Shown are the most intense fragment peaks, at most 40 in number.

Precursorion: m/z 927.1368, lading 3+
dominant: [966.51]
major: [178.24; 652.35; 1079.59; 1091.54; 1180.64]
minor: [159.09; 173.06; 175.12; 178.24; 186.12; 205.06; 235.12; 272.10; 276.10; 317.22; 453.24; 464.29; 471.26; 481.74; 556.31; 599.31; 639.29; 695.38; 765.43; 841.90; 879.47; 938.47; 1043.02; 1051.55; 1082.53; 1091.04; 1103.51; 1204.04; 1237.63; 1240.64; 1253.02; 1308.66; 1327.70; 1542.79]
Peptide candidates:
#1 (+43.01)-EGKLQPHEFQGGTFTISNLGMFGIK | more likely than not
#2 EGK(+43.01)LQPHEFQGGTFTISNLGMFGIK | less likely
Localization is not certain.
From protein: Dihydrolipoyllysine-residue acetyltransferase component of pyruvate dehydrogenase complex, mitochondrial (DLAT, P10515)
Position in protein: 550-574
Organism: Homo sapiens
Neutral mass: 2778.389 Da
Matched peaks for the leading candidate: 317.22 y3, 464.29 y4, 652.35 y6, 765.43 y7, 879.47 y8, 966.51 y9, 1079.59 y10, 1180.64 y11, 1327.70 y12, 1542.79 y15, 1091.04 y20^2, 173.06 b1, 471.26 b4, 599.31 b5, 481.74 b8^2, 1082.53 y20-17^2, 453.24 b4-18, 841.90 b15-18^2, 186.12 internal GK, 235.12 internal PH, 639.29 internal PHEFQ, 1091.54 y20^2+i

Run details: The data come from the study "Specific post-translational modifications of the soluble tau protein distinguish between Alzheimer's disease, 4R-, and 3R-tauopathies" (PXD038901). The sample was obtained from Homo sapiens. Experimental condition: material: post mortem brain cortex. Proteins were subjected to digestion with trypsin. The spectra come from Orbitrap Fusion Lumos, and fragmentation was by HCD.